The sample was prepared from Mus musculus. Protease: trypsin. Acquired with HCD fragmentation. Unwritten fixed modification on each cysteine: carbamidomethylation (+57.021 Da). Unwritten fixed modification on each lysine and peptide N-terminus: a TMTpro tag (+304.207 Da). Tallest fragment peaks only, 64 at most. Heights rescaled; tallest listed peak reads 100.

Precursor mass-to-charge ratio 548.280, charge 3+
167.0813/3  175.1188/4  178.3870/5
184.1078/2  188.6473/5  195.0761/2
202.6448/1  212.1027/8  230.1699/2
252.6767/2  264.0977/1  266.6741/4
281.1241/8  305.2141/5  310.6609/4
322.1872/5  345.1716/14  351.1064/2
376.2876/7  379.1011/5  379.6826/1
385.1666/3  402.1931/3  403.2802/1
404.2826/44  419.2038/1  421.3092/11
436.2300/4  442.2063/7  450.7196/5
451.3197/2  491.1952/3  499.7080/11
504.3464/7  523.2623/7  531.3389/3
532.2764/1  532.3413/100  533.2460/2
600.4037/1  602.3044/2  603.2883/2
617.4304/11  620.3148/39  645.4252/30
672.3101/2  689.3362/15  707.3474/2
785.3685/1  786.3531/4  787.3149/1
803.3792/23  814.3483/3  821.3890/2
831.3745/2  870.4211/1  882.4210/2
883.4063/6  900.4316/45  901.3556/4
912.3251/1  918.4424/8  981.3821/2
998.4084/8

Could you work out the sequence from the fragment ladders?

The neutral mass of the precursor (m/z 548.280, 3+) is 1641.818 Da.

We read the y series from the C-terminus, starting from water plus a proton (19.018):
y1 175.1188: +156.1010 = R
y2 322.1872: +147.0684 = F
y3 436.2300: +114.0428 = N
y4 523.2623: +87.0323 = S
y5 620.3148: +97.0525 = P
y6 787.3149: +167.0001 = S(+79.97)
y7 901.3556: +114.0407 = N
y8 998.4084: +97.0528 = P
The gap from the last y ion to the whole peptide (MH+) is 644.42, which corresponds to a gap that this step does not resolve

Starting from a proton (1.007), the b series reads from the N-terminus:
b1 404.2826: +403.2753 = V with the terminal +304.21
b2 532.3413: +128.0587 = Q
b3 645.4252: +113.0839 = L/I

So the match is VQIPNS(ph)PSNFR, and its mass works out to 1641.820 Da. Telling L from I takes more than these masses.

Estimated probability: 99%
Fragment matches: y1 (175.1188); internal PN-CO (184.1078); internal PN (212.1027); intact tag (305.2141); y5++ (310.6609); y2 (322.1872); y6-H3PO4++ (345.1716); a1 (376.2876); internal PNS(ph) (379.1011); y7-H3PO4++ (402.1931); b1 (404.2826); y3-NH3 (419.2038); y3 (436.2300); y8-H3PO4++ (450.7196); y8-NH3++ (491.1952); y8++ (499.7080); a2 (504.3464); y4 (523.2623); b2 (532.3413); y5-H2O (602.3044); y5-NH3 (603.2883); a3 (617.4304); y5 (620.3148); b3 (645.4252); y6-H3PO4 (689.3362); y6 (787.3149); y7-H3PO4 (803.3792); y8-H3PO4 (900.4316); y7 (901.3556); y8-NH3 (981.3821); y8 (998.4084)